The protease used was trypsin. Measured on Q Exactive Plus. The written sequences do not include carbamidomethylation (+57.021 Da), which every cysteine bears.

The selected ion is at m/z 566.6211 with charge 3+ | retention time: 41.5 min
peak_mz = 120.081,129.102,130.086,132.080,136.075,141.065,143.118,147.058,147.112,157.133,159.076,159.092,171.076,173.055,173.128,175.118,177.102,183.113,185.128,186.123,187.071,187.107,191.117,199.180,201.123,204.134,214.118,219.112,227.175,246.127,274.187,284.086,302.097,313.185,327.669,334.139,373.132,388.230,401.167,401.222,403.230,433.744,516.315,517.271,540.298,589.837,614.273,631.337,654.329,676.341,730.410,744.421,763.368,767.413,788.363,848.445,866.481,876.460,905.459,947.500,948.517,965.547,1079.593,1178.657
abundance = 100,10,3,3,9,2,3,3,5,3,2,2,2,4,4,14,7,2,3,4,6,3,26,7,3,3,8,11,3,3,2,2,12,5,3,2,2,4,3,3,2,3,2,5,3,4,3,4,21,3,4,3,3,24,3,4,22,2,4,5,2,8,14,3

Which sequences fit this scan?
FADGEVNVVIHENVR [0.90]

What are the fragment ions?
175.118	y1
274.187	y2
388.230	y3
517.271	y4
654.329	y5
327.669	y5++
767.413	y6
866.481	y7
433.744	y7++
965.547	y8
1079.593	y9
540.298	y9++
1178.657	y10
589.837	y10++
219.112	b2
334.139	b3
948.517	y8-NH3
191.117	a2
159.076	internal AD-CO
173.055	internal DG
186.123	internal VN-CO
187.071	internal AD
214.118	internal VN
284.086	internal DGE-H2O
302.097	internal DGE
313.185	internal VNV
373.132	internal ADGE
401.167	internal DGEV
120.081	imm F

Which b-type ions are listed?
b2 and b3.

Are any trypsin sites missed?
Zero.

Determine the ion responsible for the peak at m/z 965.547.
Ion: y8. m/z: 965.547. Corresponds to the last 8 residues (VVIHENVR), charge 1+.